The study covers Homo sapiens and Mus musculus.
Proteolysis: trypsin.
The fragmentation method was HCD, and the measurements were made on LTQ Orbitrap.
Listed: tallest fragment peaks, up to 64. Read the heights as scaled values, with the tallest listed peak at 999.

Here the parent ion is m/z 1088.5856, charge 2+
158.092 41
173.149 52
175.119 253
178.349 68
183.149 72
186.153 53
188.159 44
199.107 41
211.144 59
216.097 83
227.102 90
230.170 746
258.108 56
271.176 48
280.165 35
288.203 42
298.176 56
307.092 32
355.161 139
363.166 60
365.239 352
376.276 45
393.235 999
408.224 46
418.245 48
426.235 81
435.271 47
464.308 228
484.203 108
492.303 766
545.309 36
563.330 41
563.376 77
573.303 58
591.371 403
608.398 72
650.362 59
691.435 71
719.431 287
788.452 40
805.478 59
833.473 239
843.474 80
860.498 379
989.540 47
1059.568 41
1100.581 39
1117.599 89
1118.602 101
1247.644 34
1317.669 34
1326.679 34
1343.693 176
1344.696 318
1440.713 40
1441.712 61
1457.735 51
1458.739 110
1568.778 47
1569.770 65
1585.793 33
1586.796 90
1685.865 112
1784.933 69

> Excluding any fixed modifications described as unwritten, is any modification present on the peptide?
The answer is yes: a TMT 6/10/11-plex tag on the N-terminus.

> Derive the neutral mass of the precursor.
The expression (m/z − 1.00728) × 2 evaluates to 2175.157 Da.

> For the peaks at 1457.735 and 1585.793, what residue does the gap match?
Difference 128.058, in line with glutamine (Q) (residue mass 128.059).

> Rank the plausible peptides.
[TMT6plex]-YVVQNPEQEPLSQFLR, confident

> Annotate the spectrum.
175.119	y1+ +R
288.203	y2+ +L
435.271	y3+ +F
563.330	y4+ +Q
650.362	y5+ +S
860.498	y7+ +PL
989.540	y8+ +E
1117.599	y9+ +Q
1343.693	y11+ +PE
1457.735	y12+ +N
1585.793	y13+ +Q
393.235	b1+ +[TMT6plex]-Y
492.303	b2+ +V
591.371	b3+ +V
719.431	b4+ +Q
833.473	b5+ +N
1059.568	b7+ +PE
158.092	y1-NH3+
271.176	y2-NH3+
418.245	y3-NH3+
843.474	y7-NH3+
1100.581	y9-NH3+
1326.679	y11-NH3+
1440.713	y12-NH3+
1568.778	y13-NH3+
365.239	a1+
464.308	a2+
563.376	a3+
691.435	a4+
805.478	a5+
183.149	internal-PL-CO
199.107	internal-PE-CO
211.144	internal-PL
216.097	internal-SQ
227.102	internal-PE
258.108	internal-EQ
280.165	internal-PLS-H2O
298.176	internal-PLS
355.161	internal-PEQ
363.166	internal-SQF
426.235	internal-PLSQ
484.203	internal-PEQE
573.303	internal-PLSQF
230.170	cleaved tag
1118.602	y9+ M+1
1441.712	y12-NH3+ M+1
1569.770	y13-NH3+ M+1